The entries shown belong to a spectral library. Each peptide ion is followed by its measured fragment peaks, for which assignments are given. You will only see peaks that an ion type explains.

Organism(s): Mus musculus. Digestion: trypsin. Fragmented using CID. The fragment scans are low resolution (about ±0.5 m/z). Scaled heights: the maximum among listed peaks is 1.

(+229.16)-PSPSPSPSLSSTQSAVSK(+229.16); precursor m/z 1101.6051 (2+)
'376.12','0.16' y1
'386.24','0.14' a2
'414.23','0.44' b2
'463.21','0.48' y2
'562.29','0.21' y3
'570.14','0.13' a4
'598.35','0.44' b4
'633.31','0.21' y4
'720.26','0.19' y5
'754.29','0.19' a6 or y13++
'782.34','0.69' b6
'848.46','0.14' y6
'895.00','0.27' y16++
'949.34','0.18' y7
'966.33','0.23' b8
'1036.30','0.20' y8
'1079.64','0.61' b9
'1092.65','1.00' precursor-H2O++
'1123.36','0.36' y9
'1166.54','0.14' b10
'1236.53','0.10' y10
'1253.52','0.13' b11
'1323.51','0.13' y11
'1354.62','0.10' b12
'1420.74','0.77' y12
'1421.59','0.21' y12 isotope
'1482.73','0.24' b13
'1507.63','0.08' y13
'1569.69','0.21' b14
'1604.79','0.75' y14
'1622.82','0.11' b15-H2O
'1640.64','0.28' b15
'1641.47','0.08' b15 isotope
'1691.72','0.12' y15
'1739.75','0.77' b16
'1740.70','0.15' b16 isotope
'1788.79','0.89' y16
'1789.79','0.14' y16 isotope
'1826.70','0.24' b17
'1875.81','0.10' y17
Conf.: 99%

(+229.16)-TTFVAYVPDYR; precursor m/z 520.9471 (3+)
'325.09','0.03' y5++
'406.69','0.03' y6++
'456.72','0.18' b6++
'506.23','1.00' b7++
'550.10','0.60' y4
'649.05','0.05' y5
'678.09','0.05' b4
'749.13','0.04' b5
'750.16','0.02' b5 isotope
'812.14','0.03' y6
'912.22','0.05' b6
'913.23','0.02' b6 isotope
Conf.: 99%

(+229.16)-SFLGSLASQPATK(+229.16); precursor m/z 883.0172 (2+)
'376.33','0.12' y1
'464.28','0.13' b2
'477.42','0.10' y2
'549.23','0.06' a3
'577.40','0.19' b3
'634.36','0.11' b4
'645.32','1.00' y4
'703.39','0.06' b5-H2O
'721.46','0.15' b5
'755.54','0.12' y5-H2O
'756.32','0.15' y5-NH3
'773.52','0.07' y5
'816.37','0.09' b6-H2O
'834.39','0.31' b6
'842.28','0.06' y6-H2O
'860.47','0.30' y6
'874.06','0.51' precursor-H2O++
'905.49','0.25' b7
'931.49','0.29' y7
'992.52','0.18' b8
'1044.79','0.18' y8
'1102.68','0.49' b9-H2O
'1120.62','0.52' b9
'1131.66','0.10' y9
'1188.79','0.33' y10
'1288.80','0.08' b11
'1301.78','0.10' y11
'1389.72','0.07' b12
'1448.83','0.06' y12
Conf.: 99%